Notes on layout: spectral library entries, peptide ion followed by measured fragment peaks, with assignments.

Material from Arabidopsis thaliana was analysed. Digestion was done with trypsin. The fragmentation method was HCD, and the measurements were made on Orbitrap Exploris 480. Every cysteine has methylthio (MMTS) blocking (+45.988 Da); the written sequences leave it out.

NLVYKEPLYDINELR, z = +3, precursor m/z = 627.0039
(129.103, 493),
(136.076, 456) <Imm-Y>,
(138.092, 20),
(141.103, 43),
(155.118, 127),
(175.119, 100) <y1+>,
(183.113, 161),
(183.150, 62) <int PL-CO>,
(185.165, 34),
(195.113, 28),
(200.140, 999) <a2+>,
(201.124, 50),
(211.144, 44) <int PL>,
(227.288, 21),
(228.135, 354) <b2+>,
(235.145, 83) <int VY-CO>,
(240.135, 68) <int KE-H2O>,
(258.146, 23) <int KE>,
(263.140, 36) <int VY>,
(268.166, 30),
(271.177, 21) <y2-NH3+>,
(279.098, 32) <int YD>,
(286.140, 61),
(288.204, 136) <y2+>,
(292.166, 169) <int YK>,
(310.177, 24) <b3-NH3+>,
(327.203, 164) <b3+>,
(391.236, 33) <int VYK>,
(403.199, 32) <int YKE-H2O>,
(417.247, 42) <y3+>,
(421.209, 124) <int YKE>,
(449.204, 35),
(468.281, 28) <int KEPL>,
(489.235, 43) <int PLYD>,
(502.267, 50),
(514.262, 36) <y4-NH3+>,
(518.263, 34) <int YKEP>,
(520.278, 170) <int VYKE>,
(531.290, 290) <y4+>,
(542.257, 23),
(566.804, 80) <y9++>,
(617.332, 36),
(631.347, 48),
(644.374, 286) <y5+>,
(695.373, 66) <y11++>,
(729.393, 23) <b6-H2O+>,
(730.379, 26) <b6-NH3+>,
(747.405, 101) <b6+>,
(759.401, 457) <y6+>,
(776.906, 34) <y12++>,
(777.404, 36) <y12++ iso1>,
(888.475, 22),
(909.439, 34),
(922.464, 405) <y7+>,
(957.542, 31) <b8+>,
(1008.505, 26),
(1035.551, 62) <y8+>,
(1102.515, 23),
(1115.579, 33) <y9-NH3+>,
(1132.602, 815) <y9+>,
(1236.644, 22),
(1243.637, 51) <y10-H2O+>,
(1261.645, 211) <y10+>,
(1389.739, 46) <y11+>
Match probability: 99%

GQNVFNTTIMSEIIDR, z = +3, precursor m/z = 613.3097
(120.081, 266) <Imm-F>,
(129.103, 227),
(144.010, 102),
(157.134, 110),
(161.206, 116),
(169.061, 281) <b2-NH3+>,
(175.119, 421) <y1+>,
(185.294, 91),
(186.088, 312) <b2+>,
(186.125, 122),
(187.145, 116),
(192.199, 93),
(216.099, 194) <int NT>,
(227.292, 999),
(234.174, 105),
(290.146, 109) <y2+>,
(377.026, 106),
(403.231, 298) <y3+>,
(443.207, 115),
(500.652, 107),
(516.315, 281) <y4+>,
(645.356, 203) <y5+>,
(705.246, 112),
(732.390, 968) <y6+>,
(846.425, 125),
(863.430, 982) <y7+>,
(976.516, 360) <y8+>,
(1787.988, 140)
Match probability: 99%

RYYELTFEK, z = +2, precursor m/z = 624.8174
(120.081, 999) <Imm-F>,
(129.103, 600) <y1-H2O+>,
(130.087, 487) <y1-NH3+>,
(143.118, 137),
(147.113, 658) <y1+>,
(157.098, 55),
(157.109, 47),
(171.114, 62),
(175.120, 166),
(187.108, 230),
(199.072, 57),
(215.103, 304),
(217.083, 77),
(240.135, 170),
(245.078, 63),
(249.124, 147) <int TF>,
(258.146, 459) <y2-H2O+>,
(276.156, 288) <y2+>,
(277.119, 92) <int FE>,
(280.649, 44),
(300.158, 45),
(314.172, 149),
(385.184, 47),
(388.242, 108),
(393.698, 145),
(399.152, 53),
(404.704, 110) <b6-H2O++>,
(413.709, 66) <b6++>,
(423.225, 174) <y3+>,
(468.196, 168),
(517.731, 106),
(524.273, 66) <y4+>,
(567.264, 258),
(584.284, 58) <a4+>,
(595.250, 45) <b4-NH3+>,
(612.279, 375) <b4+>,
(615.817, 121) <p-H2O++>,
(670.825, 71),
(671.325, 86),
(680.332, 63),
(697.370, 76) <a5+>,
(725.364, 308) <b5+>,
(735.847, 56),
(768.378, 146),
(769.364, 125),
(782.382, 139),
(791.370, 69),
(798.417, 179) <a6+>,
(808.401, 338) <b6-H2O+>,
(826.412, 629) <b6+>,
(857.883, 49),
(901.457, 58),
(917.374, 84),
(918.364, 107),
(928.465, 47),
(929.459, 111) <y7+>,
(945.486, 468) <a7+>,
(973.481, 487) <b7+>,
(1057.505, 48),
(1074.531, 386) <a8+>,
(1085.497, 46) <b8-NH3+>,
(1102.524, 493) <b8+>,
(1119.548, 51),
(1120.538, 91)
Match probability: 99%

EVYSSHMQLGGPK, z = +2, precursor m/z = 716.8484
(129.103, 70) <y1-H2O+>,
(136.076, 830) <Imm-Y>,
(147.113, 49) <y1+>,
(183.113, 184),
(201.124, 999) <a2+>,
(211.108, 141) <b2-H2O+>,
(223.108, 71) <int YS-CO>,
(225.099, 61) <int SH>,
(226.156, 84) <y2-H2O+>,
(229.119, 509) <b2+>,
(233.092, 56) <int YS-H2O>,
(235.144, 39),
(244.166, 239) <y2+>,
(251.103, 59) <int YS>,
(301.187, 158) <y3+>,
(312.131, 39) <int SSH>,
(320.125, 47),
(358.209, 308) <y4+>,
(374.172, 85) <b3-H2O+>,
(392.182, 74) <b3+>,
(434.229, 320) <y8++>,
(447.198, 36),
(461.203, 46) <b4-H2O+>,
(468.740, 52) <y9-H2O++>,
(471.293, 219) <y5+>,
(477.746, 256) <y9++>,
(512.259, 36) <y10-H2O++>,
(521.262, 388) <y10++>,
(571.227, 38),
(581.343, 35),
(582.325, 74) <y6-NH3+>,
(593.788, 102) <y11-H2O++>,
(599.352, 252) <y6+>,
(602.793, 825) <y11++>,
(606.234, 39),
(645.389, 43),
(652.329, 130) <y12++>,
(657.301, 57),
(675.313, 60) <a6+>,
(684.312, 53),
(685.295, 98) <b6-H2O+>,
(698.839, 80),
(703.306, 62) <b6+>,
(707.844, 639) <p-H2O++>,
(730.392, 668) <y7+>,
(734.295, 50),
(798.358, 41),
(816.334, 47) <b7-H2O+>,
(834.347, 72) <b7+>,
(847.377, 53),
(867.451, 515) <y8+>,
(904.398, 39),
(936.478, 35) <y9-H2O+>,
(944.395, 72) <b8-H2O+>,
(954.484, 530) <y9+>,
(961.420, 77),
(962.409, 89) <b8+>,
(1023.507, 54) <y10-H2O+>,
(1041.516, 760) <y10+>,
(1075.489, 41) <b9+>,
(1171.520, 41) <b11-H2O+>,
(1186.573, 45) <y11-H2O+>,
(1189.532, 77) <b11+>,
(1204.580, 611) <y11+>
Match probability: 99%

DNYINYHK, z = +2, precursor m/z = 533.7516
(120.081, 48),
(129.103, 194) <y1-H2O+>,
(130.087, 124) <y1-NH3+>,
(136.076, 829) <Imm-Y>,
(143.046, 101),
(145.097, 49),
(147.113, 195) <y1+>,
(156.077, 73),
(173.092, 57),
(175.120, 82),
(185.056, 298),
(195.040, 138),
(202.083, 242) <a2+>,
(212.067, 142) <b2-H2O+>,
(213.051, 198) <b2-NH3+>,
(227.299, 166),
(228.135, 50) <int IN>,
(230.078, 999) <b2+>,
(249.161, 120),
(250.120, 94),
(262.152, 54),
(266.162, 246) <y2-H2O+>,
(284.173, 426) <y2+>,
(290.146, 75),
(301.131, 105) <int YH>,
(330.109, 78),
(348.120, 161),
(352.655, 54),
(365.146, 51) <a3+>,
(375.171, 48),
(391.200, 94) <int NYI>,
(393.142, 174) <b3+>,
(397.161, 58),
(415.174, 166) <int NYH>,
(419.218, 105) <y6++>,
(433.183, 52),
(443.193, 69),
(447.237, 168) <y3+>,
(458.714, 50),
(461.205, 148),
(481.718, 82),
(487.226, 84),
(493.224, 70),
(500.260, 81),
(502.231, 575),
(509.241, 113),
(511.236, 780),
(518.244, 51),
(524.244, 555),
(528.256, 67) <int INYH>,
(543.268, 69) <y4-H2O+>,
(544.253, 136) <y4-NH3+>,
(561.279, 543) <y4+>,
(617.286, 72),
(656.352, 50),
(663.323, 68),
(674.364, 528) <y5+>,
(684.347, 58),
(746.377, 50),
(762.361, 60),
(773.321, 51),
(837.428, 388) <y6+>,
(893.408, 59),
(962.440, 114)
Match probability: 99%